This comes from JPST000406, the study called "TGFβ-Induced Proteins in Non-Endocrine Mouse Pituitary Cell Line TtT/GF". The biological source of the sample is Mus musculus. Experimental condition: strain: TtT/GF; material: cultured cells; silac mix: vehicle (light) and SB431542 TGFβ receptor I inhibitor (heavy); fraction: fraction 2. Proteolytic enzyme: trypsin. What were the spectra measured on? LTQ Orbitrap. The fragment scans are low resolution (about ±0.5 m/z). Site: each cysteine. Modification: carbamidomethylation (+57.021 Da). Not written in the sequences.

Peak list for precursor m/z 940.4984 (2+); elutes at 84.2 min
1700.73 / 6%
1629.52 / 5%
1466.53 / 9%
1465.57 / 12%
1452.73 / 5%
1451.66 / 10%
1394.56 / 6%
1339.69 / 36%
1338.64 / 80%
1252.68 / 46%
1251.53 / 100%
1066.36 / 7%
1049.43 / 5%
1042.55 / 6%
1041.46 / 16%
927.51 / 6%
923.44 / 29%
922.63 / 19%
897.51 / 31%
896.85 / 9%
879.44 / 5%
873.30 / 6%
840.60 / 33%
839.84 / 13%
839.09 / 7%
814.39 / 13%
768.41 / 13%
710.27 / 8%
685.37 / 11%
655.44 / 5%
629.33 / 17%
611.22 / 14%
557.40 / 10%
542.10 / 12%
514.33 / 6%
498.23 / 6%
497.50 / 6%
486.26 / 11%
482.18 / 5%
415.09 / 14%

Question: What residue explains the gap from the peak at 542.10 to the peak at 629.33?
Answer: Gap 87.23: serine (S), residue mass 87.03.

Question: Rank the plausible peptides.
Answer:
1. GEELLSPLNLEQAAYAR[+6.0201], almost certain

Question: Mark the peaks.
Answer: 415.09 y3 | 486.26 y4 | 514.33 a5 | 542.10 b5 | 557.40 y5 | 611.22 b6-H2O | 629.33 b6 | 685.37 y6 | 814.39 y7 | 927.51 y8 | 1041.46 y9 | 1042.55 y9 isotope | 1049.43 b10-NH3 | 1066.36 b10 | 1251.53 y11 | 1252.68 y11 isotope | 1338.64 y12 | 1339.69 y12 isotope | 1394.56 b13 | 1451.66 y13 | 1452.73 y13 isotope | 1465.57 b14 | 1466.53 b14 isotope

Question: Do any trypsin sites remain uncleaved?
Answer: It has none.